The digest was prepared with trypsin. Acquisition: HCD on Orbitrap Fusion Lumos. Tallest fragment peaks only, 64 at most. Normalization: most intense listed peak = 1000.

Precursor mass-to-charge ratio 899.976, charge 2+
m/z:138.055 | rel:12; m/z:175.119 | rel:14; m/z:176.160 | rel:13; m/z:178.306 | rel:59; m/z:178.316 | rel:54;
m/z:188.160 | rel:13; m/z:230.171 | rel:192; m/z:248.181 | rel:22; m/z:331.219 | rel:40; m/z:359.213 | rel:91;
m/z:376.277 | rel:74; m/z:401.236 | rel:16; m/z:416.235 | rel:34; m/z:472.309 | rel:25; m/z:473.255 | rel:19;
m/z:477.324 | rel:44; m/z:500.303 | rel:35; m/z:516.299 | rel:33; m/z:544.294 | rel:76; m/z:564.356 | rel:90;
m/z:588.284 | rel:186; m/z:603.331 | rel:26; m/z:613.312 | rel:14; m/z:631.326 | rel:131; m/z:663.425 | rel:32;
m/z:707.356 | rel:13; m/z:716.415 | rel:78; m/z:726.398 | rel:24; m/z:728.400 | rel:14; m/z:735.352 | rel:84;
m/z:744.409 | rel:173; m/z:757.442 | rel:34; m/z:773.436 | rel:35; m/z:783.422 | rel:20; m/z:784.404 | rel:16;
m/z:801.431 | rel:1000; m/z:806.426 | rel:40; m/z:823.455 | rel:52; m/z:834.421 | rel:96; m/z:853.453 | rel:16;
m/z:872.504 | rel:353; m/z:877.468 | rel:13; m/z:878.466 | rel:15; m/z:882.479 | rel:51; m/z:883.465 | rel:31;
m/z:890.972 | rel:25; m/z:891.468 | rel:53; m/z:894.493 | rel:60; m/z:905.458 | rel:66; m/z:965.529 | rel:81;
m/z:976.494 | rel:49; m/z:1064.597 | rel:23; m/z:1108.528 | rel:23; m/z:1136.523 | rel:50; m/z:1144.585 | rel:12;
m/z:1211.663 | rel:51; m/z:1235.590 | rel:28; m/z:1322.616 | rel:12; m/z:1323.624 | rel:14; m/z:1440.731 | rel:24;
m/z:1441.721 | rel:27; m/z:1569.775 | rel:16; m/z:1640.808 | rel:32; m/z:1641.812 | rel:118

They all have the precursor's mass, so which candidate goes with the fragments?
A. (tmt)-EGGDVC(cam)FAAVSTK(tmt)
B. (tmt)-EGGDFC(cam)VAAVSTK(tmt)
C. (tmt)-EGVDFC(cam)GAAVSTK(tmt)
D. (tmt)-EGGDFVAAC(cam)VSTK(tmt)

The answer is D. Matching b and y ions: 13 for A, 15 for B, 10 for C and 21 for D.

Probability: 99%
Peak labels:
mz,ion
230.171,cleaved tag
588.284,b4
834.421,b6
359.213,b1
564.356,y3
735.352,b5
965.529,y7
376.277,y1
905.458,b7
894.493,y6
891.468,prec-NH3^2
823.455,y5
1211.663,y9
1136.523,b9
976.494,b8
477.324,y2
331.219,a1
806.426,y5-NH3
416.235,b2
663.425,y4
1235.590,b10
890.972,prec-H2O^2
1440.731,y12
1064.597,y8
1108.528,a9
473.255,b3
878.466,y6-NH3 M+1
1323.624,b11 M+1
877.468,y6-NH3
707.356,a5
1322.616,b11